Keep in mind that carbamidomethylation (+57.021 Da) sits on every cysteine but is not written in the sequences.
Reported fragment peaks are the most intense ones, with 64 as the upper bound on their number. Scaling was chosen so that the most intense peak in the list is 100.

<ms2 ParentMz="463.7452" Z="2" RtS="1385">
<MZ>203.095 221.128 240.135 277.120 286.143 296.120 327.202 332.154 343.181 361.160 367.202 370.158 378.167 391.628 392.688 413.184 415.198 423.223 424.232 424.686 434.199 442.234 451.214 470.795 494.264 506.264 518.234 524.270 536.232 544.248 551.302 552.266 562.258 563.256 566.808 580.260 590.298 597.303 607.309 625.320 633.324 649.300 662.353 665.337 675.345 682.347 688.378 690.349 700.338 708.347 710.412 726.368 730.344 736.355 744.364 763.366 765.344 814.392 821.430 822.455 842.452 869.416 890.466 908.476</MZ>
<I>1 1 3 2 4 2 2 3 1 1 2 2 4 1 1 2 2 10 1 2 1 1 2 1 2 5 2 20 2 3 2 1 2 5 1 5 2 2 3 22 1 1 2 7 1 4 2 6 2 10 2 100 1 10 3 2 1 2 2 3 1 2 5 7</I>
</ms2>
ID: SLTTTFEK (prob. 99%)
Mods: none; Formula: C41H67N9O15; Mass error: +0.2 ppm; Observed mass: 925.476 Da; Residues whose order the peaks leave open: S1-L2, F6-K8
Peak labels:
277.120: internal FE
378.167: internal TFE
423.223: y3
506.264: y4-18
524.270: y4
607.309: y5-18
625.320: y5
633.324: b6-18
708.347: y6-18
726.368: y6
821.430: y7-18

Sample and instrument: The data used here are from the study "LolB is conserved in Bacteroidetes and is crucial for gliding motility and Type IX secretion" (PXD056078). The biological material was derived from Flavobacterium johnsoniae. The proteins had been digested by trypsin. Data were collected on timsTOF Pro.